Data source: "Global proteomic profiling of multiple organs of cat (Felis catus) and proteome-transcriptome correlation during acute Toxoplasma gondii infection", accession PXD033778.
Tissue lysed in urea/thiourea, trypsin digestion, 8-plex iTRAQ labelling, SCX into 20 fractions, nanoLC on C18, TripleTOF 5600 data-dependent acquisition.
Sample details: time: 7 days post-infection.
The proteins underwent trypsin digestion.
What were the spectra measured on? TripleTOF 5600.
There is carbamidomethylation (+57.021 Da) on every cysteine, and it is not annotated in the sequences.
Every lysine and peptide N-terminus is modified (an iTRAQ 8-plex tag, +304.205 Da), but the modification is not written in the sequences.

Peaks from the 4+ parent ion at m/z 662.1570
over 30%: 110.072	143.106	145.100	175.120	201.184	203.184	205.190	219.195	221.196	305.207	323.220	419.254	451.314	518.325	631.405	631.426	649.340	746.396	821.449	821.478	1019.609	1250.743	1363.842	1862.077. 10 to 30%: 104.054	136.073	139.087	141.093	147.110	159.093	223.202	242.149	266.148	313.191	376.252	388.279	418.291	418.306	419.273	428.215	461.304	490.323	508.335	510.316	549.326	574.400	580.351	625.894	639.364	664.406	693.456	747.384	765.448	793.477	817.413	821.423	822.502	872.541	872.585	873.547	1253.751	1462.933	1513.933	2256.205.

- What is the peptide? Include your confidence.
  NVLLQFIFLKPGSEK, 99%

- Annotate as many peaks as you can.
  b1	419.254
y1	451.314
a2	490.323
b2	518.325
y2	580.351
b3	631.405
internal FLK	693.456
y5	821.478
b5	872.541
b6	1019.609
y6	1253.751
y8	1513.933